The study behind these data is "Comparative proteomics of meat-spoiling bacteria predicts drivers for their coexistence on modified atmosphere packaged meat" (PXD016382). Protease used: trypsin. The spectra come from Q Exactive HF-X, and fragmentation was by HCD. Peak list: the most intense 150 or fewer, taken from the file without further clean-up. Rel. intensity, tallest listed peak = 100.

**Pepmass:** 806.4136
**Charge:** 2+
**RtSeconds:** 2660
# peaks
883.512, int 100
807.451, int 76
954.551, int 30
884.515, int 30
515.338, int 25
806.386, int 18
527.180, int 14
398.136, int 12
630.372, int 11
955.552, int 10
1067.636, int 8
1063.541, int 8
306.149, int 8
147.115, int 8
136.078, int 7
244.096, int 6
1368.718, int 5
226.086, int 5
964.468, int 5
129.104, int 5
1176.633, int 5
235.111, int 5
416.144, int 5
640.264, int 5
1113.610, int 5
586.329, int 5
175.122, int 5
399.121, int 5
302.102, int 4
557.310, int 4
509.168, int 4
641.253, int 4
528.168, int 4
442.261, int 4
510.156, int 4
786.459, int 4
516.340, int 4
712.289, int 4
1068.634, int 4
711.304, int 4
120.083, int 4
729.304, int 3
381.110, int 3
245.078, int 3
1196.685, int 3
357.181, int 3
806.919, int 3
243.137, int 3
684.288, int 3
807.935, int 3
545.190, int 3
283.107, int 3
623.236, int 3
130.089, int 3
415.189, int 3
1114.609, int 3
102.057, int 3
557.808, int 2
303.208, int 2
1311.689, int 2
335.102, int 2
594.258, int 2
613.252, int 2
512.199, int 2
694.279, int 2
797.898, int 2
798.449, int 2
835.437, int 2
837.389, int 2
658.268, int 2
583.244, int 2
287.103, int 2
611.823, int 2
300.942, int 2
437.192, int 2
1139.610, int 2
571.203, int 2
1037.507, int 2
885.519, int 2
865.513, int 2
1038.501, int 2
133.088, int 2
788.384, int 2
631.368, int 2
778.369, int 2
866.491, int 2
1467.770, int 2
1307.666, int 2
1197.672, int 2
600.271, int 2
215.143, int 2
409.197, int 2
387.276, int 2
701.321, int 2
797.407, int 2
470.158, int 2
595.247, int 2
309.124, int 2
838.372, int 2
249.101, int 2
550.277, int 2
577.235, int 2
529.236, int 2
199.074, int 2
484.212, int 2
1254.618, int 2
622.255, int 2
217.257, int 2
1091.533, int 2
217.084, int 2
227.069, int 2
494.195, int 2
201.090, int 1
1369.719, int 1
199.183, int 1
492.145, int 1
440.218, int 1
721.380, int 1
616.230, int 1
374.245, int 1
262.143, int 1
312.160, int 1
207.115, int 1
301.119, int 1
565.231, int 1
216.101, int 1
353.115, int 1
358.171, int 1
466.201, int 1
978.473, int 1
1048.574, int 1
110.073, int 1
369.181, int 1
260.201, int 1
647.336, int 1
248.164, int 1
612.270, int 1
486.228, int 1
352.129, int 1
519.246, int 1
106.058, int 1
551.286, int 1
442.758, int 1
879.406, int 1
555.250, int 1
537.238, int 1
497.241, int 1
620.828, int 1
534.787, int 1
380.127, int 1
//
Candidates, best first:
1) ENGDELAPGVN[Deamidated]QLVR (confident)
Error: +14.0 ppm
Intensity explained: 52%
Cleavages seen: 11 of 14
Neutral mass: 1610.813 Da
Assigned peaks: 175.122 = y1; 387.276 = y3; 515.338 = y4; 630.372 = y5; 786.459 = y7; 883.512 = y8; 442.261 = y8++; 954.551 = y9; 1067.636 = y10; 1196.685 = y11; 1368.718 = y13; 244.096 = b2; 301.119 = b3; 416.144 = b4; 545.190 = b5; 658.268 = b6; 866.491 = y8-NH3; 226.086 = b2-H2O; 227.069 = b2-NH3; 283.107 = b3-H2O; 398.136 = b4-H2O; 399.121 = b4-NH3; 527.180 = b5-H2O; 528.168 = b5-NH3; 640.264 = b6-H2O; 641.253 = b6-NH3; 711.304 = b7-H2O; 712.289 = b7-NH3; 102.057 = a1; 216.101 = a2; 797.407 = prec-H2O++; 797.898 = prec-NH3++; 215.143 = EL-CO internal; 217.084 = DE-CO internal; 243.137 = EL internal; 245.078 = DE internal; 287.103 = NGD internal; 302.102 = GDE internal; 357.181 = N[Deamidated]QL internal; 369.181 = PGVN[Deamidated] internal; 415.189 = GDEL internal; 497.241 = PGVN[Deamidated]Q internal; 516.340 = y4 M+1; 884.515 = y8 M+1; 885.519 = y8 M+2; 955.552 = y9 M+1; 1068.634 = y10 M+1; 1369.719 = y13 M+1